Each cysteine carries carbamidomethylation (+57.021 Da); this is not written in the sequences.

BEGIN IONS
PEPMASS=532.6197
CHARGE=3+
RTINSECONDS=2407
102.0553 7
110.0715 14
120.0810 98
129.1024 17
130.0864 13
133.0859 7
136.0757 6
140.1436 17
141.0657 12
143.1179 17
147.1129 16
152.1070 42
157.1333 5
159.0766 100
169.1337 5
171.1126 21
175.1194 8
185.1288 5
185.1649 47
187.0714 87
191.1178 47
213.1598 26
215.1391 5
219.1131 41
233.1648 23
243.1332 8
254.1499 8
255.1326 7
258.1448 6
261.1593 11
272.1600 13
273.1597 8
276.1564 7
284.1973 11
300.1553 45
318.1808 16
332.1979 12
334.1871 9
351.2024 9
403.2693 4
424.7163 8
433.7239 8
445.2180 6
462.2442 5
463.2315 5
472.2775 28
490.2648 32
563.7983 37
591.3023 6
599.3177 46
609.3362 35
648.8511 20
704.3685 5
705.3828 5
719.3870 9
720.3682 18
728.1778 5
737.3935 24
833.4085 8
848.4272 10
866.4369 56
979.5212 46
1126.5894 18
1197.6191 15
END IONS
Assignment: DALVAFLEQHK(+68.03)EK
Confidence: 99%
Alternatives: none
Mods: crotonylation on K11; Formula: C73H114N18O22
Peak annotations:
ion	m/z
E immonium	102.06
H immonium	110.07
F immonium	120.08
y1-H2O	129.10
y1-NH3	130.09
internal-VA-CO	143.12
y1	147.11
internal-AL-CO	157.13
a2	159.08
internal-VA	171.11
internal-AL	185.13
internal-LV-CO	185.16
b2	187.07
internal-AF-CO	191.12
internal-LV	213.16
internal-LE-CO	215.14
internal-AF	219.11
internal-FL-CO	233.16
internal-LE	243.13
y2-H2O	258.14
internal-FL	261.16
a3	272.16
y2	276.16
internal-ALV	284.20
b3	300.16
internal-VAF	318.18
internal-AFL	332.20
internal-HK(+68.03)	334.19
y6-H2O++	424.72
y6++	433.72
internal-HK(+68.03)E-H2O	445.22
internal-QHK(+68.03)	462.24
internal-HK(+68.03)E	463.23
y3	472.28
y7++	490.26
y8++	563.80
y9++	599.32
y4	609.34
y10++	648.85
y5-H2O	719.39
y5-NH3	720.37
y5	737.39
y6-H2O	848.43
y6	866.44
y7	979.52
y8	1126.59
y9	1197.62

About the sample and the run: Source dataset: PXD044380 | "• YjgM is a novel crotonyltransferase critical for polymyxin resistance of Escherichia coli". The sample derives from Escherichia coli. Recorded for this sample: material: whole-cell protein; genotype: wild type; extract: crotonyl-lysine peptide enrichment. Proteolytic enzyme: trypsin. Instrument: Q Exactive; fragmentation: HCD.